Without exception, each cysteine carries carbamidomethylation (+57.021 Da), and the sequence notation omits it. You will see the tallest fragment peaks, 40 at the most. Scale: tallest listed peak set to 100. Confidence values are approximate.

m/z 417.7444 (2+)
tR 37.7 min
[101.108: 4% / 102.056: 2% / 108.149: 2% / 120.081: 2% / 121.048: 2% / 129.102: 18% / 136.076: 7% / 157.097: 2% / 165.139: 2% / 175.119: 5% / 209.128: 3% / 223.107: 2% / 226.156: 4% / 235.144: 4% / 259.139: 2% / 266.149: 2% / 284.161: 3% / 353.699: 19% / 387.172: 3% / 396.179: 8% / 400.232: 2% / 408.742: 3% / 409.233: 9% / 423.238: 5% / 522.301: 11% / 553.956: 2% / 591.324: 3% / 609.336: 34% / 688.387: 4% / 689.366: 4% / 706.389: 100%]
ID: KPNGKYK
Posterior probability: 85%
Alternative assignments: none of these (15%)
Mods: none; Calculated monoisotopic mass: 833.4759 Da; Precursor error: -2.0 ppm; Explained intensity: 76%; Backbone bonds with an ion: 3 of 6; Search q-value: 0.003; Source protein: mannitol 2-dehydrogenase (DSF1, A6ZQN3); Position in protein: 405-411
Interpreted peaks:
  706.389 y6
  609.336 y5
  353.699 y6²⁺
  129.102 y1-H2O
  409.233 p-NH3²⁺
  136.076 Y immonium
  688.387 b6
  226.156 b2
  101.108 a1
  689.366 y6-NH3
  209.128 b2-NH3
  408.742 p-H2O²⁺

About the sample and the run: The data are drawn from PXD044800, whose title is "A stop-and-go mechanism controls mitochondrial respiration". Sample from Saccharomyces cerevisiae. The study asks how assembly of respiratory complex IV and ATP synthase (complex V) is coordinated in yeast mitochondria, identifying the protein Mra1 as a brake on complex IV assembly. Mitochondria from wild-type and knockout yeast were analysed by complexome profiling (blue-native gel slices) and by differential label-free proteomics of triplicate mitochondrial preparations. Experimental condition: material: mitochondria. Digestion protease: trypsin. Instrument of acquisition: Orbitrap Exploris 480.